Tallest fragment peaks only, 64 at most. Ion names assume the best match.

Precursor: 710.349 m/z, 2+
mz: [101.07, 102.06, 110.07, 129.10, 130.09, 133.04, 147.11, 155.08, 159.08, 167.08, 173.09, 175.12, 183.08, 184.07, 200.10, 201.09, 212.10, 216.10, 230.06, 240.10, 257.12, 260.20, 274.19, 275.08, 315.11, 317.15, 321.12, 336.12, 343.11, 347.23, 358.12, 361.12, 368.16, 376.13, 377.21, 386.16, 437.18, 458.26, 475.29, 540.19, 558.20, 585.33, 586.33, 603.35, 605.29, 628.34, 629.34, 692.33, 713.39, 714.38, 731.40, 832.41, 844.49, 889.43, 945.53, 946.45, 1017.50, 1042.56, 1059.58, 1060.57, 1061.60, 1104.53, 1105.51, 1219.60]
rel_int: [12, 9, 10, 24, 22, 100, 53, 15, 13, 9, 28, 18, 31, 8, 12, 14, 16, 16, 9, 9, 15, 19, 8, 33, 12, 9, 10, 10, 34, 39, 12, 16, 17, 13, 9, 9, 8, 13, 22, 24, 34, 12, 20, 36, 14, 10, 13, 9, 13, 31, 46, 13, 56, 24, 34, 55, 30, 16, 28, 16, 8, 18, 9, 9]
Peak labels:
- 133.04: imm. C(cam)
- 844.49: y7+
- 147.11: y1+
- 731.40: y6+
- 347.23: y3+
- 603.35: y5+
- 945.53: y8+
- 558.20: b5-H2O+
- 343.11: b3-H2O+
- 275.08: int C[+57.0215]N
- 183.08: b2-H2O+
- 714.38: y6-NH3+
- 173.09: a2+
- 1059.58: y9+
- 129.10: y1-H2O+
- 475.29: y4+
- 130.09: y1-NH3+
- 260.20: y2+
- 216.10: int NT
- 361.12: b3+
- 1042.56: y9-NH3+
- 257.12: int QQ
- 201.09: b2+
- 376.13: int C[+57.0215]NT
- 713.39: y6-H2O+
- 458.26: y4-NH3+
- 585.33: y5-H2O+
- 358.12: int C[+57.0215]NT-H2O
- 101.07: imm. Q
- 102.06: a1+
- 1219.60: y10+
Putative peptide: EAC[+57.0215]NTLQQQSLK
Estimated confidence: confident
Competing matches: n/a
Modified residues: carbamidomethylation on C3
Elemental formula: C57H98N18O22S
Calculated monoisotopic mass: 1418.6824 Da
Matched intensity: 64%
Stretches of unproven order: E1-A2

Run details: Digestion was done with trypsin. Note that fragmentation was by HCD.